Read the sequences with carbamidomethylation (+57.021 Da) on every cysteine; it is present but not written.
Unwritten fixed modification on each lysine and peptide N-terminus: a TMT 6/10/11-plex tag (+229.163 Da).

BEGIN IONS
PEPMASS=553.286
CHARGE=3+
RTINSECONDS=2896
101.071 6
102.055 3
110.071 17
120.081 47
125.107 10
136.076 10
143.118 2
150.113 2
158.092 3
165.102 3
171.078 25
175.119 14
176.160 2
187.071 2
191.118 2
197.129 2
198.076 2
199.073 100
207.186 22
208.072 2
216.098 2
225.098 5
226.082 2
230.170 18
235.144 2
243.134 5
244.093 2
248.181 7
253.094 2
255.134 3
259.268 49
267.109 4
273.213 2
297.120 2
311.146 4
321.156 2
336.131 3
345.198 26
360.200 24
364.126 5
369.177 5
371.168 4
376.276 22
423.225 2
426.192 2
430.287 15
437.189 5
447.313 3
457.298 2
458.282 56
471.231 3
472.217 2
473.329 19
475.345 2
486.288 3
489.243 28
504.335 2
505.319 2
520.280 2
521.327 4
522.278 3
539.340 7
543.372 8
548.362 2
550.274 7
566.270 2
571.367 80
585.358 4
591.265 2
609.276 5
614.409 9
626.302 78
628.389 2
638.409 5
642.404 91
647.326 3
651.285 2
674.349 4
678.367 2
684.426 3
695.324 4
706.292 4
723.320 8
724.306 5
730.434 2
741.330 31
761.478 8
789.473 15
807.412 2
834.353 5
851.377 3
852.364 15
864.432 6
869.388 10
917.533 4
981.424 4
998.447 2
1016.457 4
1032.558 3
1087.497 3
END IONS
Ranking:
1. DILAFQDHEGQR	high
PTMs: only the fixed ones; Formula: C69[13C]4H113N20[15N]O23; Backbone bonds with an ion: 10 of 11; Protein match: Putative ring-cleaving dioxygenase MhqA (mhqA, O34689); Residues: 114-125; Species: Bacillus subtilis; Observed mass: 1656.836 Da
What each peak is: immonium Q 101.071; immonium E 102.055; immonium H 110.071; immonium F 120.081; y1-17 158.092; y1 175.119; int EG 187.071; int QD-28 216.098; int DH-28 225.098; cleaved tag 230.170; int QD 244.093; int DH 253.094; int HE 267.109; b1 345.198; y3 360.200; y6^2 371.168; y7-18^2 426.192; a2 430.287; b2 458.282; y4-18 471.231; y4-17 472.217; y4 489.243; a3 543.372; b3 571.367; y5-17 609.276; a4 614.409; y5 626.302; b4 642.404; y6-18 723.320; y6-17 724.306; y6 741.330; a5 761.478; b5 789.473; y7-18 851.377; y7-17 852.364; y7 869.388; b6 917.533; y8-18 998.447; y8 1016.457; b7 1032.558; y9 1087.497

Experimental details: Taxonomy: Bacillus subtilis PY79. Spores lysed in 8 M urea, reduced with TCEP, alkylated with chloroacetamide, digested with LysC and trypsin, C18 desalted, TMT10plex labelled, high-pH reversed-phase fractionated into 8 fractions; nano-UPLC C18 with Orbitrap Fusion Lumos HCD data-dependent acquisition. Experimental condition: strain: PY79; material: mature spores; extract: high pH reversed-phase peptide fraction; fraction: 2. Cleaved with trypsin.